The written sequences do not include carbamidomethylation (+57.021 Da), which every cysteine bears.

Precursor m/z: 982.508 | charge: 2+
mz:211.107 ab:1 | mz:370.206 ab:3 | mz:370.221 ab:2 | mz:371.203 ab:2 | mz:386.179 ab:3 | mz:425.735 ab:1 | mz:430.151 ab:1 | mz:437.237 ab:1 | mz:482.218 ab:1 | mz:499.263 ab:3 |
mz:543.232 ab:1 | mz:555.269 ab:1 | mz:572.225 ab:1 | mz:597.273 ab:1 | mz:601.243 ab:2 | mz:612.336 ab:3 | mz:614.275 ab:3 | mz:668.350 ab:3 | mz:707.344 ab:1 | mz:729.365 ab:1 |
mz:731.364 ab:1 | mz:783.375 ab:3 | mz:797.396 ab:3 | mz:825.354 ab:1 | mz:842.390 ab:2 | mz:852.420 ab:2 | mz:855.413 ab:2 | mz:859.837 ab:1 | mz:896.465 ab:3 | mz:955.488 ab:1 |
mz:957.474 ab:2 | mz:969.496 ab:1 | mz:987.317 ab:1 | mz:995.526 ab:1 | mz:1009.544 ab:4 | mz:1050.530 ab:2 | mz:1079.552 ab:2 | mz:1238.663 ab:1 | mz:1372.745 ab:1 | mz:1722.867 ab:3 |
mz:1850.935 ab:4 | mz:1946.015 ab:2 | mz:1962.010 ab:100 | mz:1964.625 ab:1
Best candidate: unidentified
Precursor neutral mass: 1963.001 Da

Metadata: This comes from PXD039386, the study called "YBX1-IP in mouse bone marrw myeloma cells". The sample originates from Mus musculus. Conditions of this sample: material: bone marrow myeloma cells; treatment: immunoprecipitation with anti-YBX1 antibody; extract: YBX1 immunoprecipitate, in-gel trypsin digest. Proteins were digested with trypsin. Peptides were fragmented with CID and the spectra were recorded on Q Exactive HF.